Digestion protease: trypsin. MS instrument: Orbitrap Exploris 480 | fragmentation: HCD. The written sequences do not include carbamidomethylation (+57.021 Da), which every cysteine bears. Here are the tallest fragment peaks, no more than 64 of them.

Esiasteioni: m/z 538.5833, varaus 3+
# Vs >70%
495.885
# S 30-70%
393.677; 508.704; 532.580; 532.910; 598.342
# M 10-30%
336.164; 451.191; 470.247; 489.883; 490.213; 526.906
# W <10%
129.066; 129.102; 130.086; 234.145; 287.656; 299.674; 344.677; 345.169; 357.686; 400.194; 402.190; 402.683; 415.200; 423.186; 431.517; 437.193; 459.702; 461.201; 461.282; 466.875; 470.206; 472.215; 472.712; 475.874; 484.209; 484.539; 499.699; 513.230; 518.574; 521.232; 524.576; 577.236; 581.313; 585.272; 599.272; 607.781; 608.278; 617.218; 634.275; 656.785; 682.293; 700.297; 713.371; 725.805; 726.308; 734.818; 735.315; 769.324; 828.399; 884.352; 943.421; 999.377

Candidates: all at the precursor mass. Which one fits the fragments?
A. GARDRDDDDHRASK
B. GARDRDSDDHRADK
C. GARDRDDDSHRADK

Pick A, GARDRDDDDHRASK. The number of matched b and y ions is 16 for A, 7 for B and 10 for C.

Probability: 99%
Peak labels:
m/z 129.066: b2
m/z 129.102: y1-H2O
m/z 130.086: y1-NH3
m/z 234.145: y2
m/z 299.674: y5++
m/z 336.164: b6++
m/z 393.677: b7++
m/z 400.194: b4
m/z 451.191: b8++
m/z 461.282: y4
m/z 472.215: y8++
m/z 499.699: b9-H2O++
m/z 508.704: b9++
m/z 532.580: precursor-H2O+++
m/z 532.910: precursor-NH3+++
m/z 577.236: b10++
m/z 581.313: y5-NH3
m/z 598.342: y5
m/z 607.781: y10++
m/z 608.278: y10++ 13C
m/z 656.785: y11-NH3++
m/z 682.293: b12-NH3++
m/z 713.371: y6
m/z 725.805: b13-NH3++
m/z 726.308: b13-NH3++ 13C
m/z 769.324: b7-NH3
m/z 828.399: y7
m/z 884.352: b8-NH3
m/z 943.421: y8
m/z 999.377: b9-NH3